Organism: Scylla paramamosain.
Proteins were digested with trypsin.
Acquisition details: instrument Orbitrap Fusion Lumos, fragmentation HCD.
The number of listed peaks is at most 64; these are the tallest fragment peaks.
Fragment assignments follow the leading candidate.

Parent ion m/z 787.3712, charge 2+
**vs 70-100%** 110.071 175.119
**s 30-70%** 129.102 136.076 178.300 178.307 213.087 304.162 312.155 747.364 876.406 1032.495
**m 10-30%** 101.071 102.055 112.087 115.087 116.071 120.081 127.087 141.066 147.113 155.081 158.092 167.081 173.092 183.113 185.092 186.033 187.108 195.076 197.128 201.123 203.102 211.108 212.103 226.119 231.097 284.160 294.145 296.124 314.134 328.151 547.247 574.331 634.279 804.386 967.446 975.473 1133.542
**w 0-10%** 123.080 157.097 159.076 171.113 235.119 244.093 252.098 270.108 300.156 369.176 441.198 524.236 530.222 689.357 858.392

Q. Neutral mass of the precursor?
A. 1572.728 Da, calculated as (m/z − 1.00728) × 2.

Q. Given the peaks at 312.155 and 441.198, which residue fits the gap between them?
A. The two peaks differ by 129.043; this matches glutamate (E), residue mass 129.043.

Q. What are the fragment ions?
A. y1 at 175.12; y2 at 304.16; y4 at 547.25; y5 at 634.28; y6 at 747.36; y7 at 876.41; y8 at 975.47; y9 at 1032.50; y10 at 1133.54; b2 at 211.11; b3 at 312.16; b4 at 441.20; y1-NH3 at 158.09; y4-NH3 at 530.22; y7-H2O at 858.39; b3-H2O at 294.15; b5-H2O at 524.24; a2 at 183.11; a3 at 284.16; imm. Q at 101.07; imm. E at 102.06; imm. R-NH3 at 112.09

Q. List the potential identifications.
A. [Gln->pyro-Glu]-QVTETGVELSNEER
Reliability: very strong, 99%

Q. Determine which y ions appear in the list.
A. y1, y2, y4, y5, y6, y7, y8, y9 and y10.